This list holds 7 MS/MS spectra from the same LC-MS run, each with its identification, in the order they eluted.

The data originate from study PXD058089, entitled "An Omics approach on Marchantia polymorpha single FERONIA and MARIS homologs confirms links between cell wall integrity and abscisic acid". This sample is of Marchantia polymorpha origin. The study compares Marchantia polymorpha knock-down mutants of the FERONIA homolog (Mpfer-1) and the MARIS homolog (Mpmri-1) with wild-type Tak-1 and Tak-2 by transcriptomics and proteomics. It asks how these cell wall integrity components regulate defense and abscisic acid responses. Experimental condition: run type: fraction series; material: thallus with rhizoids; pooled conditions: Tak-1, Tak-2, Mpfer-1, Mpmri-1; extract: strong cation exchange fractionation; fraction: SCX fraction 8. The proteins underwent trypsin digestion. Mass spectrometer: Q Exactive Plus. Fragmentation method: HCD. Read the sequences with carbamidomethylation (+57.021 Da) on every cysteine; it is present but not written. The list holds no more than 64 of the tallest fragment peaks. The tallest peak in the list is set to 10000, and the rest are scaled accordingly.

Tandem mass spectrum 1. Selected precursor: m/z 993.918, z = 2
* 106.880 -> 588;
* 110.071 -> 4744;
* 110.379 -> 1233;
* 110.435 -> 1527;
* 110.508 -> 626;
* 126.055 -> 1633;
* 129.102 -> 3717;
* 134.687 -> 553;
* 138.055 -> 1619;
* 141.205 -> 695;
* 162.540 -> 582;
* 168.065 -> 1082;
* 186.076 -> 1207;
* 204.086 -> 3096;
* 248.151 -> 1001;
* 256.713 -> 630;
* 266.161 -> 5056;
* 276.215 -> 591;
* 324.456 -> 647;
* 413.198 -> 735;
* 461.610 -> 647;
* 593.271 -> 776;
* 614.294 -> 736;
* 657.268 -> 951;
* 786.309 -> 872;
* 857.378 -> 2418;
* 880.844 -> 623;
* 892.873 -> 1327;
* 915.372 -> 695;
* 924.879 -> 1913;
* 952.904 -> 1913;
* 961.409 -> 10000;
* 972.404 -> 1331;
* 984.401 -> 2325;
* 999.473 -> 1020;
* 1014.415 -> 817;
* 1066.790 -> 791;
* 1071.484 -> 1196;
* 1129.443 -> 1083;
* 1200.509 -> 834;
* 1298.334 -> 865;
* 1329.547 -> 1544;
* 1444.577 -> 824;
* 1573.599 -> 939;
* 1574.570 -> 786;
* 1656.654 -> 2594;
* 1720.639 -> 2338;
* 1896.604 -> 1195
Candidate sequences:
1. HKM[+15.9949]EDEEVDNEEYFR via the M+1 peak (confidence 99%)
Molecular formula: C83H120N22O33S
Bond coverage: 10 of 14
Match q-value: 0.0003
Annotated peaks: 961.409 -> parent-CH4SO++; 266.161 -> b(2); 110.071 -> imm. H; 1656.654 -> y(13)-CH4SO; 857.378 -> y(6); 1720.639 -> y(13); 984.401 -> parent-H2O++; 924.879 -> y(14)++; 1329.547 -> y(10); 972.404 -> y(7); 1071.484 -> y(8); 1129.443 -> b(9); 248.151 -> b(2)-H2O; 657.268 -> b(5); 1573.599 -> y(12); 786.309 -> b(6); 1200.509 -> y(9); 1444.577 -> y(11); 1014.415 -> b(8); 614.294 -> y(4); 413.198 -> b(3)

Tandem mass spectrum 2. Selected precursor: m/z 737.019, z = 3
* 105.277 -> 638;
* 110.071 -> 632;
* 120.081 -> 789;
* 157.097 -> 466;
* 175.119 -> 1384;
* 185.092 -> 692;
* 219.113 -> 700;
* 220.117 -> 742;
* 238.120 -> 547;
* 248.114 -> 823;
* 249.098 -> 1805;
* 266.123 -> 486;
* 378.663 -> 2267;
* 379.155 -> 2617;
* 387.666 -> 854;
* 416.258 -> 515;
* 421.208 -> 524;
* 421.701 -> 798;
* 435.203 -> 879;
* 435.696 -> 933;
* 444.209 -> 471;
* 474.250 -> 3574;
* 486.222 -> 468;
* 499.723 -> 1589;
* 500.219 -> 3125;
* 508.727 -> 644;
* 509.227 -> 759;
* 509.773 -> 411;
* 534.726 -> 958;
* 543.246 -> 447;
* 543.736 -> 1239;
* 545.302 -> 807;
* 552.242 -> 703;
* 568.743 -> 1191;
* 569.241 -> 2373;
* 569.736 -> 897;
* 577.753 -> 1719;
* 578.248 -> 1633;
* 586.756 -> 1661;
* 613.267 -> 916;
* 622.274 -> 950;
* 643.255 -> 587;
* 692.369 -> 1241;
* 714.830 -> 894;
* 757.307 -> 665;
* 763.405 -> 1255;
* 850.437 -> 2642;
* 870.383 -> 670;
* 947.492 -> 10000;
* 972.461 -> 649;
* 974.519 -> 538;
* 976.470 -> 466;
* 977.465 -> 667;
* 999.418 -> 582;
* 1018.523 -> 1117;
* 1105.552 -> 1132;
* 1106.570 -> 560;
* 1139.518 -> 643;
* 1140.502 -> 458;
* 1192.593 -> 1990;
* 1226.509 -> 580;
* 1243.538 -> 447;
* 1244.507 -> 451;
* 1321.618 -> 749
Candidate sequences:
1. QHAGEHNLESSAPSAFELQR via the M+1 peak (confidence 99%)
Molecular formula: C93H142N30O33
Bond coverage: 13 of 19
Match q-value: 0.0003
Annotated peaks: 947.492 -> y(8); 474.250 -> y(8)++; 500.219 -> b(9)-NH3++; 850.437 -> y(7); 379.155 -> b(7)-NH3++; 378.663 -> b(7)-H2O++; 1192.593 -> y(11); 249.098 -> b(2)-NH3; 586.756 -> b(11)-H2O++; 499.723 -> b(9)-H2O++; 175.119 -> y(1); 763.405 -> y(6); 692.369 -> y(5); 543.736 -> b(10)-NH3++; 1105.552 -> y(10); 1018.523 -> y(9); 622.274 -> b(12)-H2O++; 435.696 -> b(8)-NH3++; 435.203 -> b(8)-H2O++; 387.666 -> b(7)++; 248.114 -> b(2)-H2O; 545.302 -> y(4); 120.081 -> imm. F; 509.227 -> b(9)++ M+1; 1321.618 -> y(12); 552.242 -> b(10)++; 219.113 -> internal AF; 185.092 -> internal PS; 870.383 -> b(8)-NH3; 757.307 -> b(7)-NH3; 508.727 -> b(9)++; 110.071 -> imm. H; 643.255 -> b(6)-NH3; 999.418 -> b(9)-NH3; 416.258 -> y(3); 266.123 -> b(2); 444.209 -> b(8)++; 157.097 -> internal PS-CO; 1244.507 -> b(12)-NH3; 543.246 -> b(10)-H2O++; 1243.538 -> b(12)-H2O; 509.773 -> y(9)++

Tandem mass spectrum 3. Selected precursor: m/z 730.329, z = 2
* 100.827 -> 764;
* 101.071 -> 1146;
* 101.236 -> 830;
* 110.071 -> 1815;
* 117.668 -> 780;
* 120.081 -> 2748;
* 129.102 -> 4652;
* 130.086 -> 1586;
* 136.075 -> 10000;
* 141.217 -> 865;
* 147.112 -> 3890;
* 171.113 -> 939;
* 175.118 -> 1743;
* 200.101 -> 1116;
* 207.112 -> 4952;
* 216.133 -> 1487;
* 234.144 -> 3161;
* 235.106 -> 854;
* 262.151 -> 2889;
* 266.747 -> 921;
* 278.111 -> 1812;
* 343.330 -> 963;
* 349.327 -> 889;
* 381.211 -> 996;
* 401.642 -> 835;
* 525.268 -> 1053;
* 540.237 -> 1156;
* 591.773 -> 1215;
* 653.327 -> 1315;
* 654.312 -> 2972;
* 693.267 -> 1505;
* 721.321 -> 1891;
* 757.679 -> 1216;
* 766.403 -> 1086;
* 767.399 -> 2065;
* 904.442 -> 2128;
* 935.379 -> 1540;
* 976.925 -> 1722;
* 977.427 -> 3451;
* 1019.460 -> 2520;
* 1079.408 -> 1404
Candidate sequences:
1. GGYYDHIEGSFSK (confidence 99%)
Molecular formula: C66H90N16O22
Bond coverage: 9 of 12
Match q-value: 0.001
Annotated peaks: 136.075 -> imm. Y; 207.112 -> internal SF-CO; 129.102 -> y(1)-H2O; 147.112 -> y(1); 234.144 -> y(2); 654.312 -> y(6); 120.081 -> imm. F; 1019.460 -> y(9); 904.442 -> y(8); 767.399 -> y(7); 721.321 -> parent-H2O++; 110.071 -> imm. H; 278.111 -> b(3); 130.086 -> y(1)-NH3; 935.379 -> b(8); 693.267 -> b(6); 216.133 -> y(2)-H2O; 591.773 -> y(10)++; 525.268 -> y(5); 381.211 -> y(3); 235.106 -> internal SF

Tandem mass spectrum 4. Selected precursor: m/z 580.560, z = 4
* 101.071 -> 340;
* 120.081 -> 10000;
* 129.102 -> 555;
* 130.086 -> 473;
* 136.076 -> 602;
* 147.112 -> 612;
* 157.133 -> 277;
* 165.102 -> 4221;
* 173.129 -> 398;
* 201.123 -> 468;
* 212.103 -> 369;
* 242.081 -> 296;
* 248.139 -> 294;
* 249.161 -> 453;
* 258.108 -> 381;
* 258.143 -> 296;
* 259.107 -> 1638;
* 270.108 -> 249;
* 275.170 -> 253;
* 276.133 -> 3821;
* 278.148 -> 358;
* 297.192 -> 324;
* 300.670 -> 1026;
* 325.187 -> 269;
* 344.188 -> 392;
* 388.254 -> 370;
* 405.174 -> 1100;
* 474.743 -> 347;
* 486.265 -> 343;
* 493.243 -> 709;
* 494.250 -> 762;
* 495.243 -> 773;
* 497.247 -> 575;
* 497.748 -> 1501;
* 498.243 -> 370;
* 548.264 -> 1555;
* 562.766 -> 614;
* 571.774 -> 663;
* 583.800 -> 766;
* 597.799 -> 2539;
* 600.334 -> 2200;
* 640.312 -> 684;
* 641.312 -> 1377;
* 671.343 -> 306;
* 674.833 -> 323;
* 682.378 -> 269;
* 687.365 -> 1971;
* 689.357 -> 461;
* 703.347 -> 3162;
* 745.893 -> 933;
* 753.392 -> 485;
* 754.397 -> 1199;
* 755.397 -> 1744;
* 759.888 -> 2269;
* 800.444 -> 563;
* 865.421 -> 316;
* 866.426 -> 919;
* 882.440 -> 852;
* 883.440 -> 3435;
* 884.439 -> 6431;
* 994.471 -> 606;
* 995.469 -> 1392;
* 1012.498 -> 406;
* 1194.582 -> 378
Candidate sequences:
1. RTEVPVHEM[+15.9949]VPGGLLSPDLQK via the M+1 peak (confidence 98%)
Molecular formula: C101H168N28O32S
Bond coverage: 12 of 20
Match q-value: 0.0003
Annotated peaks: 703.347 -> b(13)++; 597.799 -> b(10)++; 759.888 -> b(14)++; 600.334 -> y(5); 687.365 -> y(6); 548.264 -> b(9)++; 300.670 -> y(5)++; 147.112 -> y(1); 800.444 -> y(7); 129.102 -> y(1)-H2O; 130.086 -> y(1)-NH3; 344.188 -> y(6)++; 1194.582 -> b(10); 388.254 -> y(3); 212.103 -> internal PGG; 474.743 -> b(8)++; 486.265 -> b(4); 101.071 -> imm. Q; 674.833 -> b(12)++; 258.143 -> y(2)-NH3; 325.187 -> internal PGGL; 275.170 -> y(2)

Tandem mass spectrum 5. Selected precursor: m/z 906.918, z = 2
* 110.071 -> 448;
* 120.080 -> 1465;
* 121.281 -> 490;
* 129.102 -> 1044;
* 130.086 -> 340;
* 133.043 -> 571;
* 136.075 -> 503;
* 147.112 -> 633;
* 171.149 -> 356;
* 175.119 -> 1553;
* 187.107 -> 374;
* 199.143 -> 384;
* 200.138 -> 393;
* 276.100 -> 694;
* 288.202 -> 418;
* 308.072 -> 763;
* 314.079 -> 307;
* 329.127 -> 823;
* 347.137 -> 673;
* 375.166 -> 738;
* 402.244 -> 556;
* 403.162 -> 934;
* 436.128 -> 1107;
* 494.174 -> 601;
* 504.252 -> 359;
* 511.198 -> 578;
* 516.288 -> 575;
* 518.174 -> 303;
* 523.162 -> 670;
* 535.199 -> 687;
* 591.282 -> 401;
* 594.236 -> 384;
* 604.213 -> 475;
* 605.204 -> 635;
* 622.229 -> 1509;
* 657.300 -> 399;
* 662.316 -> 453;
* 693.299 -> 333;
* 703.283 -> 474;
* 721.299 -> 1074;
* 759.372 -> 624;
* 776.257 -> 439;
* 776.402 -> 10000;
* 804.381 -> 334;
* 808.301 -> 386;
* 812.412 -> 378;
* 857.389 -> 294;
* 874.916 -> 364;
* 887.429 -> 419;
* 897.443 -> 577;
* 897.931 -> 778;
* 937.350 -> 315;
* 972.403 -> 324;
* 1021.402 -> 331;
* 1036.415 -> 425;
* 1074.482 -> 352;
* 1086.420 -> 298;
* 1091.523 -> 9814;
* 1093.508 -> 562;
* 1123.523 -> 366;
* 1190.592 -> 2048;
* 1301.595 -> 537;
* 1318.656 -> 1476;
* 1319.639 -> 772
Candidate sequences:
1. VSCM[+15.9949]QVWEPYNNLR via the M+1 peak (confidence 99%)
Molecular formula: C78H118N22O24S2
Bond coverage: 10 of 13
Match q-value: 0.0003
Annotated peaks: 776.402 -> y(6); 1091.523 -> y(8); 1190.592 -> y(9); 175.119 -> y(1); 622.229 -> b(5); 1318.656 -> y(10); 436.128 -> internal CM[+15.9949]Q; 721.299 -> b(6); 329.127 -> b(3)-H2O; 308.072 -> internal CM[+15.9949]; 375.166 -> internal M[+15.9949]QV; 276.100 -> internal M[+15.9949]Q; 535.199 -> internal CM[+15.9949]QV; 347.137 -> b(3); 523.162 -> internal SCM[+15.9949]Q; 605.204 -> b(5)-NH3; 759.372 -> y(6)-NH3; 494.174 -> b(4); 516.288 -> y(4); 133.043 -> imm. C(cam); 402.244 -> y(3); 136.075 -> imm. Y; 703.283 -> b(6)-H2O; 1036.415 -> b(8); 887.429 -> y(7)-H2O; 288.202 -> y(2); 657.300 -> b(6)-CH4SO; 594.236 -> a(5); 187.107 -> b(2); 693.299 -> a(6)

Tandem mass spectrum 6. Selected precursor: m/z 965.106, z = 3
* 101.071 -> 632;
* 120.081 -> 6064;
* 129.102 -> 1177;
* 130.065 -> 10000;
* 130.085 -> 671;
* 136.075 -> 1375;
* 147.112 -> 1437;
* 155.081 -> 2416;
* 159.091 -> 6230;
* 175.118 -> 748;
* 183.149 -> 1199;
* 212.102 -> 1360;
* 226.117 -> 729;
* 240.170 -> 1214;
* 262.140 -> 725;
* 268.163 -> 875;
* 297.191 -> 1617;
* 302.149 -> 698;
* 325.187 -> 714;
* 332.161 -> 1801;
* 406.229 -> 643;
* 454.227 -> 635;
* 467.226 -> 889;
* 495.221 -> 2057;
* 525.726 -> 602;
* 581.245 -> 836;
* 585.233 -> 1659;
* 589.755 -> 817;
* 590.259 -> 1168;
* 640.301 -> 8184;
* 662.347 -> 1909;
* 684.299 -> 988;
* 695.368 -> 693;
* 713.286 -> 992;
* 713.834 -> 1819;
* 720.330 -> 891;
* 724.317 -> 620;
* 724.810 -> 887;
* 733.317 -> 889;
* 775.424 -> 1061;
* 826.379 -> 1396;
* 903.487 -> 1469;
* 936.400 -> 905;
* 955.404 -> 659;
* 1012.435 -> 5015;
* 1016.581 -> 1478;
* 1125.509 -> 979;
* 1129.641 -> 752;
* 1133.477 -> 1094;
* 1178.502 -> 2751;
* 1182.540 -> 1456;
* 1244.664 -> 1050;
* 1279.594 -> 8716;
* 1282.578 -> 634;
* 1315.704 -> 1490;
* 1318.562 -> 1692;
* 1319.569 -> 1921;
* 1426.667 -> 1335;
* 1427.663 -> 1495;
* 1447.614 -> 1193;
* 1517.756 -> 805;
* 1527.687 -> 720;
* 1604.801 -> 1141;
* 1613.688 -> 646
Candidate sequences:
1. YPAYPQSENQWTFPGIGELQCYDK via the M+2 peak (confidence 99%)
Molecular formula: C132H183N31O41S
Bond coverage: 17 of 23
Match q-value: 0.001
Annotated peaks: 1279.594 -> y(11); 640.301 -> y(11)++; 159.091 -> imm. W; 120.081 -> imm. F; 1012.435 -> y(8); 1178.502 -> b(10); 155.081 -> internal PG; 495.221 -> b(4); 713.834 -> y(12)++; 332.161 -> b(3); 585.233 -> y(4); 1427.663 -> y(12) M+1; 1182.540 -> y(10); 147.112 -> y(1); 826.379 -> y(6); 136.075 -> imm. Y; 1426.667 -> y(12); 1447.614 -> b(12)-H2O; 129.102 -> y(1)-H2O; 713.286 -> y(5); 1125.509 -> y(9); 936.400 -> b(8); 720.330 -> b(6); 467.226 -> a(4); 268.163 -> internal PGI; 226.117 -> internal PQ; 262.140 -> y(2); 1527.687 -> y(13); 325.187 -> internal PGIG; 302.149 -> internal FPG; 130.085 -> y(1)-NH3; 955.404 -> y(7); 454.227 -> internal PGIGE; 101.071 -> imm. Q

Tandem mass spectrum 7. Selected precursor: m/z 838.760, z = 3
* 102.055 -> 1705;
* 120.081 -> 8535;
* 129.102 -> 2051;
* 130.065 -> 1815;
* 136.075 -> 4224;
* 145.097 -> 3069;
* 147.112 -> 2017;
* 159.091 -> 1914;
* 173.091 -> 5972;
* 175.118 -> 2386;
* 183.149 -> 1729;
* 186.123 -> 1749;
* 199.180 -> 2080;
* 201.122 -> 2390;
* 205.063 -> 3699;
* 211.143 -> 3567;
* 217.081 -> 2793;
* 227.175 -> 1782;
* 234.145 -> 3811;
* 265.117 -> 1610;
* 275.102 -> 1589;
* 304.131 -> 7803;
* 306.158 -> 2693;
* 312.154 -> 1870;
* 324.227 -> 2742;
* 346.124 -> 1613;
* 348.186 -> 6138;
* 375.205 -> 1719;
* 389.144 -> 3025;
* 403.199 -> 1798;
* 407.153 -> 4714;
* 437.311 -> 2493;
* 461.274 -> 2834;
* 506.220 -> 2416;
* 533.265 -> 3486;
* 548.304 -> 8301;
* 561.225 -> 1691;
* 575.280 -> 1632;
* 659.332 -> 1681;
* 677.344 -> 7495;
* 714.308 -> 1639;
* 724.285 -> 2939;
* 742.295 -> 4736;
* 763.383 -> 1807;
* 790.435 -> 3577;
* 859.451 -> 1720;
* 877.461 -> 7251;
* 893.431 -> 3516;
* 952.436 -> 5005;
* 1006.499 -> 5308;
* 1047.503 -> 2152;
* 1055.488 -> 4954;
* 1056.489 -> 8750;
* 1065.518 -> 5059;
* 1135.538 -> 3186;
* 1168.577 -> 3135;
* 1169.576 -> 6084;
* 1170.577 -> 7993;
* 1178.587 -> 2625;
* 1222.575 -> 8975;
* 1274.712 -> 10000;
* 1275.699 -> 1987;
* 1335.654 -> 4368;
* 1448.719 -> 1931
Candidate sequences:
1. TAFSDGYPILIISEESLESLNSK via the M+1 peak (confidence 99%)
Molecular formula: C112H177N25O40
Bond coverage: 16 of 22
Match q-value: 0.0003
Annotated peaks: 1222.575 -> y(11); 120.081 -> imm. F; 548.304 -> y(5); 677.344 -> y(6); 877.461 -> y(8); 348.186 -> y(3); 173.091 -> b(2); 1006.499 -> y(9); 1065.518 -> b(10); 952.436 -> b(9); 742.295 -> b(7); 407.153 -> internal FSDG; 1335.654 -> y(12); 136.075 -> imm. Y; 234.145 -> y(2); 790.435 -> y(7); 211.143 -> internal PI; 1135.538 -> y(10); 145.097 -> a(2); 724.285 -> b(7)-H2O; 461.274 -> y(4); 217.081 -> internal SE; 324.227 -> internal PIL; 1178.587 -> b(11); 437.311 -> internal PILI; 201.122 -> internal IS; 1047.503 -> b(10)-H2O; 199.180 -> internal IL-CO; 129.102 -> y(1)-H2O; 147.112 -> y(1); 1448.719 -> y(13); 227.175 -> internal IL; 183.149 -> internal PI-CO; 859.451 -> y(8)-H2O; 102.055 -> imm. E; 561.225 -> b(6)-H2O; 659.332 -> y(6)-H2O; 714.308 -> a(7); 346.124 -> internal SEE